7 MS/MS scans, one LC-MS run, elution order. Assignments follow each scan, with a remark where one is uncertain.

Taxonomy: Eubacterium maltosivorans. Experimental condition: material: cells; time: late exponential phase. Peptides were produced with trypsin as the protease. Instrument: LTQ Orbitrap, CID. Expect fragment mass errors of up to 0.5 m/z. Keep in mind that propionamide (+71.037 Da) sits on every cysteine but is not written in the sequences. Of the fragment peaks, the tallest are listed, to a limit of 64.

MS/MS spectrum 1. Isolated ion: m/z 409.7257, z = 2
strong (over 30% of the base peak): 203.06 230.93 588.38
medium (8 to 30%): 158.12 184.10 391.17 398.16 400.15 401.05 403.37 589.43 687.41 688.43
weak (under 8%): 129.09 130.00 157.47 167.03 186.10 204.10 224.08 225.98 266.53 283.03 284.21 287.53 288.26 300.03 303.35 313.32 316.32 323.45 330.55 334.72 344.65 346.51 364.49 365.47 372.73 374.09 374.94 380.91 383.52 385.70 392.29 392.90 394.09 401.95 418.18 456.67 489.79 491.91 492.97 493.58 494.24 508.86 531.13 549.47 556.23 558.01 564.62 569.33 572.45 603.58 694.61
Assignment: MVGEAIAK
How sure: 0.80
Other contenders: something else - 0.20
Explained peaks: 203.06 = a2 | 230.93 = b2 | 588.38 = y6 | 589.43 = y6 M+1 | 687.41 = y7 | 688.43 = y7 M+1

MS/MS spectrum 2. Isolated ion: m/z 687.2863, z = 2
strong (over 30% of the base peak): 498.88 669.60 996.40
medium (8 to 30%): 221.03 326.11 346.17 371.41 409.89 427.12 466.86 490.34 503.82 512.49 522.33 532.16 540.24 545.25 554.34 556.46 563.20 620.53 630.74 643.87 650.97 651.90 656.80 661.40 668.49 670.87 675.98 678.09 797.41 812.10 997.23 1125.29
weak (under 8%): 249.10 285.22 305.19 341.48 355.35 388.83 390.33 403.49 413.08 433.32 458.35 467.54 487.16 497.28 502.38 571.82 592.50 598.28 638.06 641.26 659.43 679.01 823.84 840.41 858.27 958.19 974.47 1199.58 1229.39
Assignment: TFEPM(ox)M(ox)DSEVR
How sure: 0.90
Other contenders: none found
Explained peaks: 221.03 = a2 | 249.10 = b2 | 490.34 = y4 | 498.88 = y8++ | 554.34 = y9-H2O++ | 563.20 = y9++ | 678.09 = parent-H2O++ | 996.40 = y8 | 997.23 = y8 M+1 | 1125.29 = y9 | 1199.58 = b10

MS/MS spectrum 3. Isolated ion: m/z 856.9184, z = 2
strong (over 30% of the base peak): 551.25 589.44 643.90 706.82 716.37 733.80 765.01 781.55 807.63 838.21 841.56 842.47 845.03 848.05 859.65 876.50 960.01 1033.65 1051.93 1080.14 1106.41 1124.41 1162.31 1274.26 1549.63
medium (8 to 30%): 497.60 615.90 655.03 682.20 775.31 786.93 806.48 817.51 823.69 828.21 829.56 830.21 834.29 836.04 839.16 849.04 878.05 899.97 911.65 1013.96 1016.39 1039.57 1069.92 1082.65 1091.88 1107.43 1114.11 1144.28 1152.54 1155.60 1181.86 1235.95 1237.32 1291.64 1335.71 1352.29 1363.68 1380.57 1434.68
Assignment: FVNDLNTQVMEFQK
How sure: 0.99
Other contenders: none found
Explained peaks: 551.25 = y4 | 589.44 = b5 | 682.20 = y5 | 733.80 = y12++ | 781.55 = y6 | 848.05 = parent-H2O++ | 1124.41 = y9 | 1291.64 = b11

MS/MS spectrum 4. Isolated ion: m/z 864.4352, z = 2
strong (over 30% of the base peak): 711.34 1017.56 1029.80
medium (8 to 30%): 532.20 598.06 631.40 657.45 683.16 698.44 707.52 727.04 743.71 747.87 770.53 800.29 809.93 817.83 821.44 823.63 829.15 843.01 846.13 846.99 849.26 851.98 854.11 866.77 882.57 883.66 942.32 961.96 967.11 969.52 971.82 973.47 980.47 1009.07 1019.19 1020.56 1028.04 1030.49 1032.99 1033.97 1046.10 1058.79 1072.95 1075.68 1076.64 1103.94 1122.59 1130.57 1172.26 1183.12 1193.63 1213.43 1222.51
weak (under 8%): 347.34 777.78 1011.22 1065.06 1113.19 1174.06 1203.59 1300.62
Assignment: GGVDVAVIPDEMVAAER
How sure: 0.90
Other contenders: none found
Explained peaks: 711.34 = b8 | 1017.56 = y9 | 1130.57 = y10 | 1300.62 = y12

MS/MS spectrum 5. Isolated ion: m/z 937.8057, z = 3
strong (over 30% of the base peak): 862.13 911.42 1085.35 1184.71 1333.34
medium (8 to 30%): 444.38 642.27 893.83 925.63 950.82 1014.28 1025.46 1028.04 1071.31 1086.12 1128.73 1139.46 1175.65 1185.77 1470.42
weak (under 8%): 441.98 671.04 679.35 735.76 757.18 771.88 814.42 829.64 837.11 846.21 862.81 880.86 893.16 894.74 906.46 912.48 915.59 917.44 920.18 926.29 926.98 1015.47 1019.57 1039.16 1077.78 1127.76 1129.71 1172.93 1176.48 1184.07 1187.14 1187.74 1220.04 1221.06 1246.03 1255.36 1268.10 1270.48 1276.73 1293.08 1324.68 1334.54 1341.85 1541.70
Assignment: DGFVKEWPEVGLIAMNNPGDPTPSLK
How sure: 0.99
Other contenders: none found
Explained peaks: 444.38 = y4 | 642.27 = y6 | 679.35 = b12++ | 735.76 = b13++ | 814.42 = y8 | 862.13 = y17++ or b7 | 893.83 = b16++ | 911.42 = y9 | 912.48 = y9 M+1 | 926.98 = y18++ | 950.82 = b17++ | 1025.46 = y10 | 1028.04 = b19++ | 1071.31 = b9-NH3 | 1085.35 = b20++ | 1139.46 = y11 | 1175.65 = b22-H2O++ | 1184.71 = b22++ | 1270.48 = y12 | 1276.73 = b24++ | 1333.34 = b25++ | 1541.70 = b14

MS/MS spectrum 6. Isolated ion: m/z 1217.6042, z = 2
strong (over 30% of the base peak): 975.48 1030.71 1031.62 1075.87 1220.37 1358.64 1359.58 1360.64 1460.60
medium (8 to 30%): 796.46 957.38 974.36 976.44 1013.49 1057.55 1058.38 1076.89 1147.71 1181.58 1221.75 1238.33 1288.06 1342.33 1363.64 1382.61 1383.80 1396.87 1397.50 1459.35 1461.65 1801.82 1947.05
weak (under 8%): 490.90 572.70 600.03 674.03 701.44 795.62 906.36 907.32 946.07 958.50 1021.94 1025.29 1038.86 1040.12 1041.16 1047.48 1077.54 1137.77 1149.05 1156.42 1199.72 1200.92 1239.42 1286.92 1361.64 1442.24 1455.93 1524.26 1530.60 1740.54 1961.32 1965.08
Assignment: AGFVPSDSNVTPDATMQDILDLK
How sure: 0.90
Other contenders: none found
Explained peaks: 957.38 = b10-NH3 | 974.36 = b10 | 975.48 = y8 | 976.44 = y8 M+1 | 1030.71 = y19++ | 1047.48 = a11 | 1057.55 = b11-H2O | 1147.71 = y10 | 1358.64 = b14 | 1460.60 = y13 | 1461.65 = y13 M+1 | 1947.05 = b19

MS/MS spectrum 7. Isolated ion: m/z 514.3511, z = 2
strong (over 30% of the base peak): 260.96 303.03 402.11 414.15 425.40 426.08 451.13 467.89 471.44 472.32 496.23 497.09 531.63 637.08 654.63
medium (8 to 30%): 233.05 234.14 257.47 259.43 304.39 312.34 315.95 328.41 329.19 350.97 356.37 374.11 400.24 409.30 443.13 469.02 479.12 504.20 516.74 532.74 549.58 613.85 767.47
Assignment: FIIPLLALK
How sure: 0.85
Other contenders: something else - 0.15
Explained peaks: 233.05 = a2 | 260.96 = b2 | 356.37 = b3-H2O | 374.11 = b3 | 471.44 = b4 | 654.63 = y6 | 767.47 = y7